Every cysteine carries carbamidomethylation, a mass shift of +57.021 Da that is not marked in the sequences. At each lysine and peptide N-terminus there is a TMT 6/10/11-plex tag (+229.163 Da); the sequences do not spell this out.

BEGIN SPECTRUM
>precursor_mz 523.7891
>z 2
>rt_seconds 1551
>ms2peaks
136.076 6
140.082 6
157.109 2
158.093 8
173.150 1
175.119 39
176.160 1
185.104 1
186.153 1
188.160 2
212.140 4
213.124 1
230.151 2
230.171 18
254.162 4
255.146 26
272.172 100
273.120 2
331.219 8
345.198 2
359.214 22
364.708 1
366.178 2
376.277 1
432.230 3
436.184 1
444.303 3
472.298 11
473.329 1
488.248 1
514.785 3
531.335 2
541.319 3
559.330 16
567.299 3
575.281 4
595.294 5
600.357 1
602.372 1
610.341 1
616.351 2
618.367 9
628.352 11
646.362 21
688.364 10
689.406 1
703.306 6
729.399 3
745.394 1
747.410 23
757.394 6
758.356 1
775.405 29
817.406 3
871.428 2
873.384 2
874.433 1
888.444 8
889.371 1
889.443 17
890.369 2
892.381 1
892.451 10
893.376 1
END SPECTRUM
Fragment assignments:
175.119: y_1 +R
272.172: y_2 +P
488.248: y_4 +SE
575.281: y_5 +S
688.364: y_6 +L
359.214: b_1 +E
472.298: b_2 +L
559.330: b_3 +S
646.362: b_4 +S
775.405: b_5 +E
157.109: y_1-18
158.093: y_1-17
254.162: y_2-18
255.146: y_2-17
541.319: b_3-18
628.352: b_4-18
757.394: b_5-18
331.219: a_1
444.303: a_2
531.335: a_3
618.367: a_4
747.410: a_5
514.785: prec-18^2+
230.171: cleaved tag
Leading candidate: ELSSEPR
P(correct): 99%
Modified residues: only the fixed ones
Precursor mass error: +2.8 ppm
Intensity explained: 76%
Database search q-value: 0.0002
Taxon: Mus musculus
Order not fixed by the main ion series: none

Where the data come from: The biological source of the sample is Mus musculus. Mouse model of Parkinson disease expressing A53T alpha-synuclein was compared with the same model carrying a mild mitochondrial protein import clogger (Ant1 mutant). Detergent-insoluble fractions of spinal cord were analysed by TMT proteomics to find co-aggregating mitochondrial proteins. The sample: material: spinal cord, Triton X-100 insoluble fraction; extract: 0.5% Triton X-100 insoluble fraction. Enzymatic digestion was performed using trypsin. What were the spectra measured on? Orbitrap Fusion Lumos.